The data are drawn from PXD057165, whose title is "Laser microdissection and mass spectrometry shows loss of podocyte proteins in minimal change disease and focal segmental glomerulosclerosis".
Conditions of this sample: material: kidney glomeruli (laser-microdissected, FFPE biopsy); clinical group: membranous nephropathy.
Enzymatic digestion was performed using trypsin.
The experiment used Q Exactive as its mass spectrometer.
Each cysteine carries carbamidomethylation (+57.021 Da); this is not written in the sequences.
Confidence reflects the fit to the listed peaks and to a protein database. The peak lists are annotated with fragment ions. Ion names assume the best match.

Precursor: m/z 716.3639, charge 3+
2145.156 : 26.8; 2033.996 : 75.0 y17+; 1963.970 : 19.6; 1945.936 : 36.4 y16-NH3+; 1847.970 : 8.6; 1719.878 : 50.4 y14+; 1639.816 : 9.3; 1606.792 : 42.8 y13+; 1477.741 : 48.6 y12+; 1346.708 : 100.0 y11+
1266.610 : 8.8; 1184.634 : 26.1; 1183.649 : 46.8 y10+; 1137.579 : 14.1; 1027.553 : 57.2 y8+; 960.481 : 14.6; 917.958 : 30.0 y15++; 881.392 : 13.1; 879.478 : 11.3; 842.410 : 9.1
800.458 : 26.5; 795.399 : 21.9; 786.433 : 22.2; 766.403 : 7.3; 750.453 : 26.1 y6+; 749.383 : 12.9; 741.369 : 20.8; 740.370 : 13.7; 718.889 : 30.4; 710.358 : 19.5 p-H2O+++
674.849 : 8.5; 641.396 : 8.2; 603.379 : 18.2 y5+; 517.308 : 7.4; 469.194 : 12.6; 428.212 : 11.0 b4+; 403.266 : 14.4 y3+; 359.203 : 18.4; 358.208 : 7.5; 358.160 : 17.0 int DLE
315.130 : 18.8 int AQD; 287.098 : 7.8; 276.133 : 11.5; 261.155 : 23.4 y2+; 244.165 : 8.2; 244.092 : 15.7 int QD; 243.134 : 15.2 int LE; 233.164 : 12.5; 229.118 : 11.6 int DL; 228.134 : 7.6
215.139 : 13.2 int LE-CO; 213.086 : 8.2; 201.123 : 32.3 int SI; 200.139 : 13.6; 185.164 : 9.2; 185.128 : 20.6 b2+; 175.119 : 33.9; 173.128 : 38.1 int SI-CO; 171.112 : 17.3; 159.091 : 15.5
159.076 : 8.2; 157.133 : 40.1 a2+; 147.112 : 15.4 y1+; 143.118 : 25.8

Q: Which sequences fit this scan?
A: IAQDLEMYGVNYFSIK(+14.02)NK
How sure: 90%